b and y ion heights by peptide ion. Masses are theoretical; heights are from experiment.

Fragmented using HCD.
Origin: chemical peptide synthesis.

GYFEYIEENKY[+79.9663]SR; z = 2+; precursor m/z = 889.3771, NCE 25
```text
#1 [175.119,40] "y1"
#2 [221.092,80] "b2"
#3 [262.151,50] "y2"
#4 [368.160,270] "b3"
#5 [497.203,320] "b4"
#6 [505.181,130] "y3"
#7 [559.748,60] "y8^2+"
#8 [633.276,80] "y4"
#9 [641.279,529] "y9^2+"
#10 [660.266,370] "b5"
#11 [705.800,340] "y10^2+"
#12 [747.319,300] "y5"
#13 [773.350,220] "b6"
#14 [779.335,999] "y11^2+"
#15 [876.361,280] "y6"
#16 [902.393,80] "b7"
#17 [1005.404,799] "y7"
#18 [1118.488,729] "y8"
#19 [1281.551,460] "y9"
#20 [1410.594,150] "y10"
```

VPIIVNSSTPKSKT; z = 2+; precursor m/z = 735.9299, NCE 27
```text
#1 [120.066,10] "y1"
#2 [197.128,420] "b2"
#3 [248.160,110] "y2"
#4 [310.213,480] "b3"
#5 [335.193,150] "y3"
#6 [423.297,569] "b4"
#7 [463.287,30] "y4"
#8 [522.365,220] "b5"
#9 [524.785,30] "y10^2+"
#10 [560.340,440] "y5"
#11 [581.327,80] "y11^2+"
#12 [612.353,40] "b12^2+"
#13 [636.408,90] "b6"
#14 [637.869,100] "y12^2+"
#15 [661.388,80] "y6"
#16 [676.401,470] "b13^2+"
#17 [686.396,999] "y13^2+"
#18 [723.440,40] "b7"
#19 [748.420,100] "y7"
#20 [810.472,20] "b8"
#21 [835.452,160] "y8"
#22 [911.520,70] "b9"
#23 [949.495,480] "y9"
#24 [1048.563,559] "y10"
#25 [1136.667,30] "b11"
#26 [1161.647,390] "y11"
#27 [1223.699,50] "b12"
#28 [1274.731,200] "y12"
#29 [1371.784,30] "y13"
```

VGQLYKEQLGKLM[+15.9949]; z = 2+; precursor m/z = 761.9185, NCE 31
```text
#1 [157.097,70] "b2"
#2 [166.053,340] "y1"
#3 [279.137,649] "y2"
#4 [285.156,999] "b3"
#5 [398.240,300] "b4"
#6 [407.232,200] "y3"
#7 [464.254,470] "y4"
#8 [481.771,50] "y8^2+"
#9 [561.303,180] "b5"
#10 [563.302,70] "y9^2+"
#11 [577.338,240] "y5"
#12 [619.844,140] "y10^2+"
#13 [622.854,130] "b11^2+"
#14 [679.396,699] "b12^2+"
#15 [683.874,120] "y11^2+"
#16 [689.398,60] "b6"
#17 [705.396,130] "y6"
#18 [712.384,320] "y12^2+"
#19 [818.441,160] "b7"
#20 [834.439,310] "y7"
#21 [946.499,200] "b8"
#22 [962.534,330] "y8"
#23 [1059.583,290] "b9"
#24 [1116.605,170] "b10"
#25 [1125.597,370] "y9"
#26 [1238.681,110] "y10"
#27 [1244.700,160] "b11"
#28 [1357.784,40] "b12"
```

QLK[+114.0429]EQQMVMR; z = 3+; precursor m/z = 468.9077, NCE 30
```text
#1 [175.119,390] "y1"
#2 [203.118,50] "y3^2+"
#3 [242.150,40] "b2"
#4 [268.638,40] "y4^2+"
#5 [306.159,470] "y2"
#6 [371.198,70] "b5^2+"
#7 [405.228,879] "y3"
#8 [536.268,999] "y4"
#9 [582.287,80] "y8^2+"
#10 [613.330,80] "b4"
#11 [664.327,380] "y5"
#12 [741.389,30] "b5"
#13 [792.385,70] "y6"
#14 [921.428,60] "y7"
```

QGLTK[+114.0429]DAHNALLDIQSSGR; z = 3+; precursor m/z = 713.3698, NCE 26
```text
#1 [175.119,140] "y1"
#2 [186.087,80] "b2"
#3 [232.140,40] "y2"
#4 [299.171,150] "b3"
#5 [319.172,50] "y3"
#6 [400.219,30] "b4"
#7 [406.204,330] "y4"
#8 [438.233,50] "y8^2+"
#9 [483.244,130] "b8^2+"
#10 [534.263,599] "y5"
#11 [540.265,100] "b9^2+"
#12 [575.784,160] "b10^2+"
#13 [587.315,30] "y11^2+"
#14 [632.326,160] "b11^2+"
#15 [647.347,500] "y6"
#16 [655.844,110] "y12^2+"
#17 [688.868,100] "b12^2+"
#18 [691.363,370] "y13^2+"
#19 [746.381,120] "b13^2+"
#20 [748.876,240] "y14^2+"
#21 [757.384,40] "b6"
#22 [762.374,999] "y7"
#23 [802.923,80] "b14^2+"
#24 [869.945,280] "y15^2+"
#25 [875.458,959] "y8"
#26 [920.469,509] "y16^2+"
#27 [977.011,190] "y17^2+"
#28 [988.542,350] "y9"
#29 [1005.522,230] "y18^2+"
#30 [1059.579,240] "y10"
#31 [1173.622,160] "y11"
```

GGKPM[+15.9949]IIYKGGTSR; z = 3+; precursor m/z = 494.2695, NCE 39
```text
#1 [115.050,20] "b2"
#2 [175.119,180] "y1"
#3 [182.103,20] "y3^2+"
#4 [243.145,40] "b3"
#5 [244.120,40] "b5^2+"
#6 [262.151,30] "y2"
#7 [303.172,90] "y6^2+"
#8 [340.198,20] "b4"
#9 [363.199,30] "y3"
#10 [384.704,50] "y7^2+"
#11 [420.220,120] "y4"
#12 [441.246,40] "y8^2+"
#13 [477.242,999] "y5"
#14 [487.233,120] "b5"
#15 [497.788,40] "y9^2+"
#16 [571.305,60] "y10^2+"
#17 [600.317,140] "b6"
#18 [605.337,330] "y6"
#19 [619.832,110] "y11^2+"
#20 [713.401,30] "b7"
#21 [768.400,390] "y7"
#22 [881.484,170] "y8"
#23 [994.568,120] "y9"
```

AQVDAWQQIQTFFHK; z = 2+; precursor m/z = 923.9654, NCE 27
```text
#1 [147.113,62] "y1"
#2 [200.103,999] "b2"
#3 [284.172,312] "y2"
#4 [299.171,187] "b3"
#5 [414.198,219] "b4"
#6 [431.240,312] "y3"
#7 [485.235,390] "b5"
#8 [578.309,281] "y4"
#9 [588.812,47] "y9^2+"
#10 [671.315,328] "b6"
#11 [679.356,421] "y5"
#12 [681.851,109] "y10^2+"
#13 [717.370,219] "y11^2+"
#14 [774.883,343] "y12^2+"
#15 [799.373,187] "b7"
#16 [807.415,531] "y6"
#17 [824.418,656] "y13^2+"
#18 [850.913,78] "b14^2+"
#19 [888.447,62] "y14^2+"
#20 [920.499,500] "y7"
#21 [927.432,156] "b8"
#22 [1040.516,187] "b9"
#23 [1048.557,640] "y8"
#24 [1168.575,78] "b10"
#25 [1176.616,890] "y9"
#26 [1269.622,62] "b11"
#27 [1362.695,780] "y10"
#28 [1416.691,62] "b12"
#29 [1433.732,328] "y11"
#30 [1548.759,500] "y12"
#31 [1563.759,47] "b13"
#32 [1647.828,265] "y13"
```

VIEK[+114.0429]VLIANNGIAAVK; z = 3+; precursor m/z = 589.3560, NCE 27
```text
#1 [147.113,150] "y1"
#2 [213.160,470] "b2"
#3 [246.181,100] "y2"
#4 [317.218,110] "y3"
#5 [336.706,10] "y7^2+"
#6 [342.202,90] "b3"
#7 [388.255,230] "y4"
#8 [393.727,50] "y8^2+"
#9 [398.750,70] "b6^2+"
#10 [429.246,70] "y9^2+"
#11 [455.292,120] "b7^2+"
#12 [485.788,60] "y10^2+"
#13 [501.340,70] "y5"
#14 [558.361,340] "y6"
#15 [584.340,260] "b4"
#16 [633.364,20] "b11^2+"
#17 [672.404,350] "y7"
#18 [683.409,210] "b5"
#19 [712.933,160] "y13^2+"
#20 [777.454,519] "y14^2+"
#21 [786.447,639] "y8"
#22 [796.493,500] "b6"
#23 [833.996,140] "y15^2+"
#24 [857.484,999] "y9"
#25 [909.577,150] "b7"
#26 [970.568,370] "y10"
#27 [980.614,60] "b8"
#28 [1083.652,240] "y11"
#29 [1182.720,130] "y12"
```

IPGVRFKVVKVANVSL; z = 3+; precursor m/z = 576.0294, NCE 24
```text
#1 [132.102,400] "y1"
#2 [211.144,80] "b2"
#3 [219.134,659] "y2"
#4 [318.202,20] "y3"
#5 [399.753,40] "b7^2+"
#6 [432.245,40] "y4"
#7 [449.287,70] "b8^2+"
#8 [498.821,40] "b9^2+"
#9 [523.335,190] "b5"
#10 [612.403,40] "b11^2+"
#11 [647.922,60] "b12^2+"
#12 [704.943,160] "b13^2+"
#13 [730.446,30] "y7"
#14 [754.477,999] "b14^2+"
#15 [758.472,290] "y14^2+"
#16 [797.993,679] "b15^2+"
#17 [798.498,649] "b7"
#18 [806.998,769] "y15^2+"
#19 [829.514,20] "y8"
#20 [928.583,20] "y9"
#21 [996.635,20] "b9"
```